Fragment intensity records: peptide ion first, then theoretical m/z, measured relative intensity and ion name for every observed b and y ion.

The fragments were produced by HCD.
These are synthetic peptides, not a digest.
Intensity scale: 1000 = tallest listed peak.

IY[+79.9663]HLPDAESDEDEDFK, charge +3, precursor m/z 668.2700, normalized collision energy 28
(147.113 190) <y(1)>;(294.181 400) <y(2)>;(409.208 70) <y(3)>;(410.175 460) <b(6)^2+>;(445.694 80) <b(7)^2+>;(494.180 580) <b(3)>
(510.215 100) <b(8)^2+>;(538.251 160) <y(4)>;(607.264 610) <b(4)>;(653.278 330) <y(5)>;(782.320 360) <y(6)>;(819.344 280) <b(6)>
(890.381 460) <b(7)>;(897.347 430) <y(7)>;(984.379 1000) <y(8)>;(1019.423 180) <b(8)>;(1113.422 180) <y(9)>;(1184.459 80) <y(10)>

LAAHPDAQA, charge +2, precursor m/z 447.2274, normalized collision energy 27
(185.128 340) <b(2)>;(218.114 60) <y(2)>;(256.166 10) <b(3)>;(289.151 10) <y(3)>;(303.156 110) <b(6)^2+>;(338.674 190) <b(7)^2+>
(393.224 360) <b(4)>;(402.704 260) <b(8)^2+>;(490.277 20) <b(5)>;(501.230 130) <y(5)>;(605.304 230) <b(6)>;(638.289 20) <y(6)>
(676.341 1000) <b(7)>;(709.326 170) <y(7)>;(780.363 130) <y(8)>;(804.400 420) <b(8)>

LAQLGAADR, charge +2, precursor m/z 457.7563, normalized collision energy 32
(175.119 230) <y(1)>;(185.128 230) <b(2)>;(245.124 30) <y(5)^2+>;(290.146 50) <y(2)>;(301.666 10) <y(6)^2+>;(313.187 350) <b(3)>
(361.183 200) <y(3)>;(365.696 10) <y(7)^2+>;(426.271 20) <b(4)>;(432.220 110) <y(4)>;(489.242 1000) <y(5)>;(602.326 540) <y(6)>
(730.384 210) <y(7)>;(801.421 130) <y(8)>

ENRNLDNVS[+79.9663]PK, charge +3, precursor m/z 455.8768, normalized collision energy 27
(147.113 150) <y(1)>;(244.166 500) <y(2)>;(255.620 40) <y(4)^2+>;(257.622 100) <b(4)^2+>;(312.641 60) <y(5)^2+>;(400.194 190) <b(3)>
(411.164 340) <y(3)>;(510.232 150) <y(4)>;(514.237 1000) <b(4)>;(561.769 50) <y(9)^2+>;(618.790 110) <y(10)^2+>;(624.275 800) <y(5)>
(739.302 490) <y(6)>;(742.348 130) <b(6)>;(856.391 60) <b(7)>;(966.429 150) <y(8)>

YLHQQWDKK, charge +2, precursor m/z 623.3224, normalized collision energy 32
(147.113 240) <y(1)>;(275.208 490) <y(2)>;(277.155 60) <b(2)>;(390.235 80) <y(3)>;(414.214 360) <b(3)>;(485.249 1000) <y(7)^2+>
(541.791 200) <y(8)^2+>;(542.272 190) <b(4)>;(576.314 100) <y(4)>;(670.331 140) <b(5)>;(704.373 130) <y(5)>;(832.431 260) <y(6)>
(856.410 60) <b(6)>;(969.490 350) <y(7)>;(971.437 260) <b(7)>;(1099.532 50) <b(8)>

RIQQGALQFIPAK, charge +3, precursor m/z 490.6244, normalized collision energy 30
(147.113 90) <y(1)>;(218.150 50) <y(2)>;(263.658 140) <b(4)^2+>;(270.192 40) <b(2)>;(292.169 370) <b(5)^2+>;(315.203 1000) <y(3)>
(327.688 100) <b(6)^2+>;(352.211 30) <y(6)^2+>;(384.230 30) <b(7)^2+>;(398.251 170) <b(3)>;(408.753 20) <y(7)^2+>;(428.287 120) <y(4)>
(448.259 30) <b(8)^2+>;(521.793 30) <b(9)^2+>;(526.310 60) <b(4)>;(575.355 270) <y(5)>;(583.331 490) <b(5)>;(654.368 790) <b(6)>
(703.414 260) <y(6)>;(767.452 220) <b(7)>;(816.498 140) <y(7)>;(887.535 20) <y(8)>;(895.511 70) <b(8)>;(944.556 30) <y(9)>
(1042.579 20) <b(9)>

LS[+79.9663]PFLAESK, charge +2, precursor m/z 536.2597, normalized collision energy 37
(147.113 270) <y(1)>;(234.145 850) <y(2)>;(281.090 270) <b(2)>;(363.187 290) <y(3)>;(396.219 160) <y(7)^2+>;(434.225 830) <y(4)>
(547.309 960) <y(5)>;(694.377 1000) <y(6)>;(791.430 440) <y(7)>

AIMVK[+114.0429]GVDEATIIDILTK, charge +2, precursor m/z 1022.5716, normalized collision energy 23
(316.169 190) <b(3)>;(361.245 190) <y(3)>;(415.237 180) <b(4)>;(474.329 150) <y(4)>;(589.356 150) <y(5)>;(657.375 700) <b(5)>
(702.440 170) <y(6)>;(813.465 290) <b(7)>;(815.457 420) <y(14)^2+>;(864.991 610) <y(15)^2+>;(916.571 120) <y(8)>;(928.492 180) <b(8)>
(930.511 940) <y(16)^2+>;(1116.651 200) <y(10)>;(1231.678 330) <y(11)>;(1330.746 160) <y(12)>;(1342.703 190) <b(12)>;(1387.768 1000) <y(13)>
(1629.906 200) <y(14)>

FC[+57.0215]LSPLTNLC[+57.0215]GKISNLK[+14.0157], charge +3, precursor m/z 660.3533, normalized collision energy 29
(161.128 20) <y(1)>;(274.213 10) <y(2)>;(308.106 490) <b(2)>;(421.190 100) <b(3)>;(467.263 10) <y(8)^2+>;(475.287 40) <y(4)>
(508.222 50) <b(4)>;(580.826 30) <y(10)^2+>;(588.372 30) <y(5)>;(631.350 120) <y(11)^2+>;(687.892 50) <y(12)^2+>;(736.419 1000) <y(13)^2+>
(773.488 60) <y(7)>;(779.935 790) <y(14)^2+>;(836.477 700) <y(15)^2+>;(916.492 70) <y(16)^2+>;(933.519 90) <y(8)>;(1046.603 40) <y(9)>
(1160.646 40) <y(10)>;(1261.693 40) <y(11)>;(1374.777 10) <y(12)>